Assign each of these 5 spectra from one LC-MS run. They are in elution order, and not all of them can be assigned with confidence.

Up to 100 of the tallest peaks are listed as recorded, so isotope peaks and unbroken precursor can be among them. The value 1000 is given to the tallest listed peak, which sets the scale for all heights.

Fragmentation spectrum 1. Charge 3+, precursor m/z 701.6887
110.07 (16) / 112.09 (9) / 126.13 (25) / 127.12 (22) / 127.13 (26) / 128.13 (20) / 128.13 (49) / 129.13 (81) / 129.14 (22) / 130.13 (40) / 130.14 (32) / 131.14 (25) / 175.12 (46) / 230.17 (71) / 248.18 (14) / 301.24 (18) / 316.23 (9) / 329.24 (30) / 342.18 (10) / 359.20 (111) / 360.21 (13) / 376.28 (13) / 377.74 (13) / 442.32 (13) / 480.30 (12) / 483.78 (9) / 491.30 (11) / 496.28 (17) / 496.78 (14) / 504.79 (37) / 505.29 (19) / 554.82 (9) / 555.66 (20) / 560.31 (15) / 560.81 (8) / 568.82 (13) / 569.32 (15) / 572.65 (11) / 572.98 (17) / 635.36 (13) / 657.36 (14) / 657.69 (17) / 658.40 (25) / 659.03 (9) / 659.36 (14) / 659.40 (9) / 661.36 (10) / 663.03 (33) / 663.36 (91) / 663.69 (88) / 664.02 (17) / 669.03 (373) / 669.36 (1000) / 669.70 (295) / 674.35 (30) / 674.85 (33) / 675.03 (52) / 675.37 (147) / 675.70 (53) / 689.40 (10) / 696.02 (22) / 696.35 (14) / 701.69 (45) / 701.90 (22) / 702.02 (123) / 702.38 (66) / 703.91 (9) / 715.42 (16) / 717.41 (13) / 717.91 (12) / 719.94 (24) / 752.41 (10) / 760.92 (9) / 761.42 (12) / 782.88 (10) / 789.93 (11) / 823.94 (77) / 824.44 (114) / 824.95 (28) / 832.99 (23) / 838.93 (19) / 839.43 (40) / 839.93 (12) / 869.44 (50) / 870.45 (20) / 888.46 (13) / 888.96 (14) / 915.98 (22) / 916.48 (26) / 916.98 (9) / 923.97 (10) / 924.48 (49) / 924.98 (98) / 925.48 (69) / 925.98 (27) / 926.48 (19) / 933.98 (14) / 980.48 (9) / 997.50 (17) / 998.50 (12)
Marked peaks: 175.12 y1+ +R, 359.20 y3+ +PS, 329.24 b1+ +[TMT6plex]-V, 442.32 b2+ +I, 658.40 b4+ +SE, 715.42 b5+ +G, 504.79 b7++ +HR, 568.82 b8++ +Q, 717.41 b11++ +PSL, 760.92 b12++ +S, 342.18 y3-NH3+, 869.44 y9-H3PO4+, 997.50 y10-H3PO4+, 674.35 y13-H3PO4++, 838.93 y16-H3PO4++, 496.28 b7-NH3++, 560.31 b8-NH3++, 752.41 b12-NH3++, 823.94 b14-H3PO4++, 301.24 a1+, 669.03 parent-H3PO4+++, 701.69 parent+++, 110.07 H immonium, 112.09 R-NH3 immonium, 230.17 cleaved tag, 126.13 reporter ion, 127.12 reporter ion, 127.13 reporter ion, 128.13 reporter ion, 128.13 reporter ion, 129.13 reporter ion, 129.14 reporter ion, 130.13 reporter ion, 130.14 reporter ion, 131.14 reporter ion, 360.21 y3+ isotope, 496.78 b7-NH3++ isotope, 505.29 b7++ isotope, 560.81 b8-NH3++ isotope, 569.32 b8++ isotope, 659.40 b4+ isotope, 674.85 y13-H3PO4++ isotope, 717.91 b11++ isotope, 761.42 b12++ isotope, 824.44 b14-H3PO4++ isotope, 824.95 b14-H3PO4++ 2nd isotope, 870.45 y9-H3PO4+ isotope, 998.50 y10-H3PO4+ isotope
Call: [TMT6plex]-VISEGHRQPSLSGS[Phospho]PSR (medium, 75%); [TMT6plex]-VISEGHRQPSLS[Phospho]GSPSR (very low, 20%)
The site of the modification is ambiguous.
Species: Mus musculus

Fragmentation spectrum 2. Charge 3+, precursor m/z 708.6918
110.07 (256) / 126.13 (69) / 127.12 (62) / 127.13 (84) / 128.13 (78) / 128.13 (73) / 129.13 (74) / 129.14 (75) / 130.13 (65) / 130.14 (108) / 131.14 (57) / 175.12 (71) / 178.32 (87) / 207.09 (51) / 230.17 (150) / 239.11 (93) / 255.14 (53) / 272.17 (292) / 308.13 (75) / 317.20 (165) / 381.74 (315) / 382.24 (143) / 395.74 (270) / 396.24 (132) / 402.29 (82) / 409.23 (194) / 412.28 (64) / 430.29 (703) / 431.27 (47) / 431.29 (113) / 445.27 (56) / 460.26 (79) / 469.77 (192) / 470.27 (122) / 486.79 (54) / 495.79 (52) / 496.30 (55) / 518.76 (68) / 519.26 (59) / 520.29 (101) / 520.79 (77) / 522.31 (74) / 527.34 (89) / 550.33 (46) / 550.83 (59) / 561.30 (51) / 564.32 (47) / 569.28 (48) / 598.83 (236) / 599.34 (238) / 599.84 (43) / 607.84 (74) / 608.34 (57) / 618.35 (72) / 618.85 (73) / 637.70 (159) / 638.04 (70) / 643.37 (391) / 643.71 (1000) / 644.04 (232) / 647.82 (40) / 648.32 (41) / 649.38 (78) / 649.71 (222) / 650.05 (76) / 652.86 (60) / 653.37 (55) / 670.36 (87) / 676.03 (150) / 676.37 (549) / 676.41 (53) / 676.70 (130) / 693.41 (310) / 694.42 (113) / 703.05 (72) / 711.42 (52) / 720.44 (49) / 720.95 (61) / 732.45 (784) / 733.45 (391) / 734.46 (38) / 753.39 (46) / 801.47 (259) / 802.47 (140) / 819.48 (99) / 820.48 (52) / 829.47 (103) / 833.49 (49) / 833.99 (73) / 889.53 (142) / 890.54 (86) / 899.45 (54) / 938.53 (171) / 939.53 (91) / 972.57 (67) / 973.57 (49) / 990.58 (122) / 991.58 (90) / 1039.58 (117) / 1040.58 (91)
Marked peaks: 175.12 y1+ +R, 272.17 y2+ +P, 409.23 y3+ +H, 522.31 y4+ +L, 732.45 y6+ +PL, 899.45 y7+ +S[Phospho], 518.76 y8++ +H, 569.28 y9++ +T, 317.20 b1+ +[TMT6plex]-S, 430.29 b2+ +L, 527.34 b3+ +P, 255.14 y2-NH3+, 801.47 y7-H3PO4+, 938.53 y8-H3PO4+, 469.77 y8-H3PO4++, 1039.58 y9-H3PO4+, 520.29 y9-H3PO4++, 618.35 y11-H3PO4++, 412.28 b2-H2O+, 693.41 b5-H3PO4+, 889.53 b7-H3PO4+, 990.58 b8-H3PO4+, 564.32 b9-H3PO4++, 647.82 b10-H3PO4++, 402.29 a2+, 676.03 parent-H3PO4+++, 239.11 TH internal, 110.07 H immonium, 230.17 cleaved tag, 126.13 reporter ion, 127.12 reporter ion, 127.13 reporter ion, 128.13 reporter ion, 128.13 reporter ion, 129.13 reporter ion, 129.14 reporter ion, 130.13 reporter ion, 130.14 reporter ion, 131.14 reporter ion, 431.29 b2+ isotope, 470.27 y8-H3PO4++ isotope, 519.26 y8++ isotope, 520.79 y9-H3PO4++ isotope, 618.85 y11-H3PO4++ isotope, 648.32 b10-H3PO4++ isotope, 694.42 b5-H3PO4+ isotope, 733.45 y6+ isotope, 734.46 y6+ 2nd isotope, 802.47 y7-H3PO4+ isotope, 890.54 b7-H3PO4+ isotope, 939.53 y8-H3PO4+ isotope, 991.58 b8-H3PO4+ isotope, 1040.58 y9-H3PO4+ isotope
Call: [TMT6plex]-SLPPS[Phospho]PVTHS[Phospho]PLLHPR (high, 99%)
Mass error: +0.1 ppm | Species: Mus musculus | Residues whose order the peaks leave open: P4-V7, P11-L12

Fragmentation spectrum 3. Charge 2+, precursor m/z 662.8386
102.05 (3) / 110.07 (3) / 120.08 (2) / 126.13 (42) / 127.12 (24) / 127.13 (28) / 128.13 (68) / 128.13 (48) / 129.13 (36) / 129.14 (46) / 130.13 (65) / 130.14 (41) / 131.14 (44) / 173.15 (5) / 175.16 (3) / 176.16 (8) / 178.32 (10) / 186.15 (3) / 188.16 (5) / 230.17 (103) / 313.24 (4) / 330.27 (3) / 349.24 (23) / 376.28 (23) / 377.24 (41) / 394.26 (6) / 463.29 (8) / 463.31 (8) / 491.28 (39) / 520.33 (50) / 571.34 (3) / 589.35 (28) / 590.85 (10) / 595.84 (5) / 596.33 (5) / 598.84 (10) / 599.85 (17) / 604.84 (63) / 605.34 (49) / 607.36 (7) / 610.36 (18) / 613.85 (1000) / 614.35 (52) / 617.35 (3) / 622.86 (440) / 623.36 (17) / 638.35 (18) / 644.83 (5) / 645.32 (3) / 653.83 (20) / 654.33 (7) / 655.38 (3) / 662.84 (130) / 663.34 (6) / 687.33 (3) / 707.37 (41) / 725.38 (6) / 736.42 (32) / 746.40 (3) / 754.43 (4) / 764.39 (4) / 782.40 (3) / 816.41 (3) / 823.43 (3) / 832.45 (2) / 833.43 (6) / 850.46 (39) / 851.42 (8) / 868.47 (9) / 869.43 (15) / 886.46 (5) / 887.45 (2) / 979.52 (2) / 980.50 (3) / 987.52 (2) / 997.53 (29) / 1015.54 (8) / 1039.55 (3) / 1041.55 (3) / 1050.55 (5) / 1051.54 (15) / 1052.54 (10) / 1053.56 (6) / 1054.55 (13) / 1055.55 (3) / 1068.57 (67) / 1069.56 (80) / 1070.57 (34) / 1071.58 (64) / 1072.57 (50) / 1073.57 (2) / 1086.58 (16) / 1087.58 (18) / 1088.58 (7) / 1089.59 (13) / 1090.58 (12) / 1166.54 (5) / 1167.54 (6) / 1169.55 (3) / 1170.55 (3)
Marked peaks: 376.28 y1+ +K[TMT6plex], 463.31 y2+ +S, 520.33 y3+ +G, 687.33 y4+ +S[Phospho], 377.24 b1+ +[TMT6plex]-F, 491.28 b2+ +N, 638.35 b3+ +F, 589.35 y4-H3PO4+, 736.42 y5-H3PO4+, 850.46 y6-H3PO4+, 707.37 b4-H3PO4+, 764.39 b5-H3PO4+, 851.42 b6-H3PO4+, 349.24 a1+, 463.29 a2+, 610.36 a3+, 613.85 parent-H3PO4++, 653.83 parent-H2O++, 654.33 parent-NH3++, 662.84 parent++, 120.08 F immonium, 230.17 cleaved tag, 126.13 reporter ion, 127.12 reporter ion, 127.13 reporter ion, 128.13 reporter ion, 128.13 reporter ion, 129.13 reporter ion, 129.14 reporter ion, 130.13 reporter ion, 130.14 reporter ion, 131.14 reporter ion, 614.35 parent-H3PO4++ isotope, 663.34 parent++ isotope
Call: [TMT6plex]-FNFS[Phospho]GSK[TMT6plex] (high, 99%)
Mass error: -0.3 ppm | Species: Mus musculus | Residues whose order the peaks leave open: none

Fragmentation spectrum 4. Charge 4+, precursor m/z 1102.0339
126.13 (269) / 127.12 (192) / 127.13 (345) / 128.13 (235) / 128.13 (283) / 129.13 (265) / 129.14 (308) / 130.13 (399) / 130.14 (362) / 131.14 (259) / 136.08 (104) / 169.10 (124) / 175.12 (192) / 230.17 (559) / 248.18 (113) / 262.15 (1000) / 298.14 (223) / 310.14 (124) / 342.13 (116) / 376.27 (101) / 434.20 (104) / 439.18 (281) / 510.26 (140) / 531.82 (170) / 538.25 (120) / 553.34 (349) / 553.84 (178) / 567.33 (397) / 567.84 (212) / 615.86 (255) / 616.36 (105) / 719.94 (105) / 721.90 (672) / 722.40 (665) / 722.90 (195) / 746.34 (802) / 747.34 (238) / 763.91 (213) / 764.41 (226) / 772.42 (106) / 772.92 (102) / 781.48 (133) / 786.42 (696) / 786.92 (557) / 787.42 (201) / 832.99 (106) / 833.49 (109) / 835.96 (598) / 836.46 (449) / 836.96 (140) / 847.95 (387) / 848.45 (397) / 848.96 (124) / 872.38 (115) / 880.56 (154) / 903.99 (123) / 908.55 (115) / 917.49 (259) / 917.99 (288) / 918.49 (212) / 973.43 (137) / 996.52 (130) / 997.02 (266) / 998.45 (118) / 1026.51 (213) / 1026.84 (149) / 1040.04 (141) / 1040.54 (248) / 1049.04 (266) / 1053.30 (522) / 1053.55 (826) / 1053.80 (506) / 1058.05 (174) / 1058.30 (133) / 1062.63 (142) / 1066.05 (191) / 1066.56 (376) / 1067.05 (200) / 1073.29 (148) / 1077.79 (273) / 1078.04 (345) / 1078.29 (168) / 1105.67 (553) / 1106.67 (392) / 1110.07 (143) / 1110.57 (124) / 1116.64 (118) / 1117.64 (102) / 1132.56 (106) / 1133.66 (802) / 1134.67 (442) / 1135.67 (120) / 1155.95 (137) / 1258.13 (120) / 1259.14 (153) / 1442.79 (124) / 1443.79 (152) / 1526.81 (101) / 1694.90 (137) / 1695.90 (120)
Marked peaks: 175.12 y1+ +R, 262.15 y2+ +S, 434.20 y4+ +GD, 746.34 y7+ +PSQ, 908.55 b7+, 1062.63 b9+ +PG, 531.82 b9++, 1133.66 b10+ +A, 567.33 b10++, 615.86 b11++ +P, 1442.79 b13+ +PD, 721.90 b13++, 786.42 b14++ +E, 835.96 b15++ +V, 917.49 b16++ +Y, 872.38 y9-H3PO4+, 973.43 y10-H3PO4+, 1526.81 y13-H3PO4+, 763.91 y13-H3PO4++, 1694.90 y15-H3PO4+, 847.95 y15-H3PO4++, 996.52 y18-H3PO4++, 1040.04 y19-H3PO4++, 1116.64 b10-NH3+, 1066.05 b19-H3PO4++, 1258.13 b23-H3PO4++, 880.56 a7+, 1105.67 a10+, 169.10 PA internal, 298.14 PAE internal, 310.14 PPD internal, 342.13 PDE internal, 439.18 PPDE internal, 538.25 PPDEV internal, 136.08 Y immonium, 230.17 cleaved tag, 126.13 reporter ion, 127.12 reporter ion, 127.13 reporter ion, 128.13 reporter ion, 128.13 reporter ion, 129.13 reporter ion, 129.14 reporter ion, 130.13 reporter ion, 130.14 reporter ion, 131.14 reporter ion, 567.84 b10++ isotope, 616.36 b11++ isotope, 722.40 b13++ isotope, 722.90 b13++ 2nd isotope, 747.34 y7+ isotope, 764.41 y13-H3PO4++ isotope, 786.92 b14++ isotope, 787.42 b14++ 2nd isotope, 836.46 b15++ isotope, 836.96 b15++ 2nd isotope, 848.45 y15-H3PO4++ isotope, 848.96 y15-H3PO4++ 2nd isotope, 917.99 b16++ isotope, 918.49 b16++ 2nd isotope, 997.02 y18-H3PO4++ isotope, 1040.54 y19-H3PO4++ isotope, 1066.56 b19-H3PO4++ isotope, 1067.05 b19-H3PO4++ 2nd isotope, 1106.67 a10+ isotope, 1117.64 b10-NH3+ isotope, 1134.67 b10+ isotope, 1135.67 b10+ 2nd isotope, 1443.79 b13+ isotope, 1695.90 y15-H3PO4+ isotope
Call: [TMT6plex]-GPARPSLPGAPPDEVYLS[Phospho]DSPAEPAPVK[TMT6plex]TGS[Phospho]PSQGDSR (fairly high, 85%); [TMT6plex]-GPARPSLPGAPPDEVYLSDS[Phospho]PAEPAPVK[TMT6plex]TGS[Phospho]PSQGDSR (very low, 10%)
The site of the modification is ambiguous.
Mass error: -0.4 ppm | Species: Mus musculus | Residues whose order the peaks leave open: G1-L7, P8-G9, P12-D13, L17-S31, P32-Q34, G35-D36

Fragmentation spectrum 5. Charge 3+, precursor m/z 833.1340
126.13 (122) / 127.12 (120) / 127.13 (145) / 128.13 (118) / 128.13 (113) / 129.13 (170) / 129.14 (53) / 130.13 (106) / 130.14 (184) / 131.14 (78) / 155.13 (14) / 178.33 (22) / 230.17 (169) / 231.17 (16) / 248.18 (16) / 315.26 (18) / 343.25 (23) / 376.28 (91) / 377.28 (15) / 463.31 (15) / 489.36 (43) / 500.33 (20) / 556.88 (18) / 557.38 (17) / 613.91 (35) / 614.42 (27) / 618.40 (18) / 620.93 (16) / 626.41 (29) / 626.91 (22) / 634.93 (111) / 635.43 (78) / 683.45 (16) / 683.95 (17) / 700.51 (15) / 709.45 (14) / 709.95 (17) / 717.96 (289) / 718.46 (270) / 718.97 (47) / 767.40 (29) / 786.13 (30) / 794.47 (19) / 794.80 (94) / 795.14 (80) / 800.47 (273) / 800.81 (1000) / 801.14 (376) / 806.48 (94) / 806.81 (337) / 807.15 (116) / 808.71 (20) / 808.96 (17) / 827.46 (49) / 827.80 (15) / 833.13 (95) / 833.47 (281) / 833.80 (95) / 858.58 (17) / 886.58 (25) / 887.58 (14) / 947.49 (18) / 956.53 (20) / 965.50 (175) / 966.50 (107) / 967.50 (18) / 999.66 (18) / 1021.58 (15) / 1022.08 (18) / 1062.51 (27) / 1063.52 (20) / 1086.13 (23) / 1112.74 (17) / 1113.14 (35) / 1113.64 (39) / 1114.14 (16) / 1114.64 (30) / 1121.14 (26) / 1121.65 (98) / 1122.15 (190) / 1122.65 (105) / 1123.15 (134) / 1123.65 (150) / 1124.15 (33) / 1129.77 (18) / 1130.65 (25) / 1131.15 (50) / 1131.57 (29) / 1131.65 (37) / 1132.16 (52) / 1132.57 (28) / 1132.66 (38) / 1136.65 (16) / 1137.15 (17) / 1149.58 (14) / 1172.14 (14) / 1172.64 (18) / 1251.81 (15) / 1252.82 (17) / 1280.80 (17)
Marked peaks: 376.28 y1+ +K[TMT6plex], 489.36 y2+ +I, 618.40 y3+ +E, 767.40 y4+ +C[Methylthio], 965.50 y6+ +PT, 343.25 b1+ +[TMT6plex]-L, 700.51 b2+ +K[TMT6plex], 886.58 b4+ +GE, 999.66 b5+ +L, 500.33 b5++, 1112.74 b6+ +L, 556.88 b6++, 634.93 b7++ +R, 683.45 b8++ +P, 947.49 y6-H2O+, 1131.57 y8-H3PO4+, 1251.81 b7-NH3+, 626.41 b7-NH3++, 717.96 b9-H3PO4++, 806.48 b10-H2O++, 315.26 a1+, 858.58 a4+, 800.47 parent-H3PO4+++, 827.46 parent-NH3+++, 833.13 parent+++, 230.17 cleaved tag, 126.13 reporter ion, 127.12 reporter ion, 127.13 reporter ion, 128.13 reporter ion, 128.13 reporter ion, 129.13 reporter ion, 129.14 reporter ion, 130.13 reporter ion, 130.14 reporter ion, 131.14 reporter ion, 231.17 cleaved tag isotope, 377.28 y1+ isotope, 557.38 b6++ isotope, 626.91 b7-NH3++ isotope, 635.43 b7++ isotope, 683.95 b8++ isotope, 718.46 b9-H3PO4++ isotope, 718.97 b9-H3PO4++ 2nd isotope, 827.80 parent-NH3+++ isotope, 887.58 b4+ isotope, 966.50 y6+ isotope, 967.50 y6+ 2nd isotope, 1132.57 y8-H3PO4+ isotope, 1252.82 b7-NH3+ isotope
Call: [TMT6plex]-LK[TMT6plex]GELLRPS[Phospho]PTC[Methylthio]EIK[TMT6plex] (high, 99%)
Mass error: -0.6 ppm | Species: Mus musculus | Residues whose order the peaks leave open: G3-E4, P10-T11

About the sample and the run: Sampled organism(s): Mus musculus. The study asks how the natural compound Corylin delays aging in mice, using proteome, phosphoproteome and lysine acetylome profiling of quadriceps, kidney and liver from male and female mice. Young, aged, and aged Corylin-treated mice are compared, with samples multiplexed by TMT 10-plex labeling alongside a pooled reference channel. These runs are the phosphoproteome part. Sample details: strain: C57BL/6J; material: quadriceps muscle; extract: TiO2 phosphopeptide enrichment (acetyl-lysine flow-through); sex: female; mixed groups: young, aged, aged + Corylin, pooled reference. The digestion used trypsin. The measurements were made on Orbitrap Fusion Lumos.